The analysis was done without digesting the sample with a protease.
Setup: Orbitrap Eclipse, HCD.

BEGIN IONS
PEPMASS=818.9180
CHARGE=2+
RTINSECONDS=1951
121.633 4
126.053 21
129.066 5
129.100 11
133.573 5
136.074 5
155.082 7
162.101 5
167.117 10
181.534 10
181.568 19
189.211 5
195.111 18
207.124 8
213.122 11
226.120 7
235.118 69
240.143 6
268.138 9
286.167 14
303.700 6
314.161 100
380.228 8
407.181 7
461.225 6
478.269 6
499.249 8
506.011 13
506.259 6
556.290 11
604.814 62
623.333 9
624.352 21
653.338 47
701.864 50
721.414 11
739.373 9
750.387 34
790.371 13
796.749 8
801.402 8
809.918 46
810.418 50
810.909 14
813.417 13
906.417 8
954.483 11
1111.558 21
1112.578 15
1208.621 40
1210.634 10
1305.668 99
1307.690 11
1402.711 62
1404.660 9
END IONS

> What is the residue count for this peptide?
The peptide is 14 residues long.

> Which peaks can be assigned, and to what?
| m/z | ion |
|---|---|
| 213.122 | y2 +PP |
| 739.373 | y6 |
| 1111.558 | y9 +PFQ |
| 556.290 | y9²⁺ |
| 1208.621 | y10 +P |
| 604.814 | y10²⁺ |
| 1305.668 | y11 +P |
| 653.338 | y11²⁺ |
| 1402.711 | y12 +P |
| 701.864 | y12²⁺ |
| 750.387 | y13²⁺ +P |
| 235.118 | b2 +HP |
| 623.333 | b6 |
| 195.111 | y2-H2O |
| 499.249 | y8-NH3²⁺ |
| 314.161 | b3-H2O |
| 207.124 | a2 |
| 809.918 | p-H2O²⁺ |
| 810.418 | p-NH3²⁺ |

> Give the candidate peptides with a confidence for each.
HPPPPPFQNQQRPP, probability 0.99